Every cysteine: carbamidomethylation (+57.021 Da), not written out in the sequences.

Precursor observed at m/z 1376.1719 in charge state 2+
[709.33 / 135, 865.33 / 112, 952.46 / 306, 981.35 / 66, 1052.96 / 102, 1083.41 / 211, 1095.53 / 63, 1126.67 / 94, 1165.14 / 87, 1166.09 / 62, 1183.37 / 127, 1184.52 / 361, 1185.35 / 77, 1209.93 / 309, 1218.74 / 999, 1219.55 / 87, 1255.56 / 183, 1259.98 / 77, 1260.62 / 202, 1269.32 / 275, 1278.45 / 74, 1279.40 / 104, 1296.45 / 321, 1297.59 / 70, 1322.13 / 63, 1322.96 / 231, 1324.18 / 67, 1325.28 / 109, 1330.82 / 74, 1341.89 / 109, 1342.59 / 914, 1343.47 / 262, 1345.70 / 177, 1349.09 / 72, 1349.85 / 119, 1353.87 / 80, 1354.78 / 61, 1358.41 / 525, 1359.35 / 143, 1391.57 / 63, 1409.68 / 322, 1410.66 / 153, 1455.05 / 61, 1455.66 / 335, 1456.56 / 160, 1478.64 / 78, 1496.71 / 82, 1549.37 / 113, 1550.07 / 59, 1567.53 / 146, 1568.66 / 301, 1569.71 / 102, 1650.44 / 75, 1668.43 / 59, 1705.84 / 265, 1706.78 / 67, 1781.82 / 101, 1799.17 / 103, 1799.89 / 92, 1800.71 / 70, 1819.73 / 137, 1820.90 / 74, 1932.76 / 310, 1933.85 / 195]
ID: LTTPSFGDLNHLISATMSGVTCCLR, 99%
Molecular formula: C116H191N33O38S3 | Share of listed intensity explained: 70% | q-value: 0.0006 | Precursor neutral mass: 2750.329 Da | Order taken from the database: L1-T2, P4-S5, G7-D8, G19-V20, T21-R25
Peak annotations:
709.33 y5
865.33 y7
952.46 y8
1083.41 y9
1184.52 y10
1255.56 y11
1342.59 y12
1455.66 y13
1568.66 y14
1705.84 y15
1819.73 y16
1932.76 y17
1052.96 y19++
1126.67 y20++
1218.74 y22++
1269.32 y23++
1183.37 b11
1296.45 b12
1409.68 b13
1496.71 b14
1567.53 b15
1799.89 b17
1278.45 b12-H2O
1391.57 b13-H2O
1478.64 b14-H2O
1781.82 b17-H2O
1185.35 y10 M+1
1297.59 b12 M+1
1343.47 y12 M+1
1410.66 b13 M+1
1456.56 y13 M+1
1569.71 y14 M+1
1706.78 y15 M+1
1800.71 b17 M+1
1820.90 y16 M+1
1933.85 y17 M+1

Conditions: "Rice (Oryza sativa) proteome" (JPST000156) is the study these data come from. Organism(s): Oryza sativa. Sample details: material: undifferentiated cultured cells; extract: tryptic digest; fraction: IEF fraction 4. Digestion: trypsin. For these measurements the instrument was LTQ Orbitrap. Low-resolution MS/MS; allow 0.5 m/z on fragment masses.